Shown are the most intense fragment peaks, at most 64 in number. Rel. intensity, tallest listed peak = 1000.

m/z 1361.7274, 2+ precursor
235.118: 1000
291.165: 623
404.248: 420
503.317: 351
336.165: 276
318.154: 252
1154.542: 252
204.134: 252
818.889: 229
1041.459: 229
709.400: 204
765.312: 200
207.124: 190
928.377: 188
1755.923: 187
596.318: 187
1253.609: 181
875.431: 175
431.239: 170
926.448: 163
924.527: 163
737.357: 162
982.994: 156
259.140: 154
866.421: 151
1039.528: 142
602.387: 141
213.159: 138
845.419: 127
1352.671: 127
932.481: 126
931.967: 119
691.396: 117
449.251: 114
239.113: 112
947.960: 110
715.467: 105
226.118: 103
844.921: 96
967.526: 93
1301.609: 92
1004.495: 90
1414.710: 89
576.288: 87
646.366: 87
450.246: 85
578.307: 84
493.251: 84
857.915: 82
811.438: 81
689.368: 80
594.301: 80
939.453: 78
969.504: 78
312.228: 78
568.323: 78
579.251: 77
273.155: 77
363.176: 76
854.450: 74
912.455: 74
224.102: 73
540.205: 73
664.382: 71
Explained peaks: y2 = 204.134 | y3 = 291.165 | y4 = 404.248 | y5 = 503.317 | y6 = 602.387 | y7 = 715.467 | y16 = 1755.923 | b2 = 259.140 | b4 = 493.251 | b5 = 594.301 | b7 = 854.450 | b8 = 967.526 | b15++ = 866.421 | b16++ = 947.960 | b17++ = 1004.495 | y3-H2O = 273.155 | b5-H2O = 576.288 | b6-H2O = 689.368 | b15-NH3++ = 857.915 | b16-NH3++ = 939.453 | internal LVV = 312.228 | internal PHT-H2O = 318.154 | internal PHT = 336.165 | internal PQH = 363.176 | internal PHTI = 449.251 | internal PQHTD = 579.251 | internal PHTIF = 596.318 | internal PHTIFL = 709.400
Matches:
* SK[Carbamyl]PHTIFLPQHTDADYILVVLSGK 85%
Modifications: carbamylation on K2; Explained intensity: 45%; Bonds covered: 13 of 23; Measured neutral mass: 2721.440 Da

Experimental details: The proteins were cleaved with trypsin. Precursor fragmentation: HCD.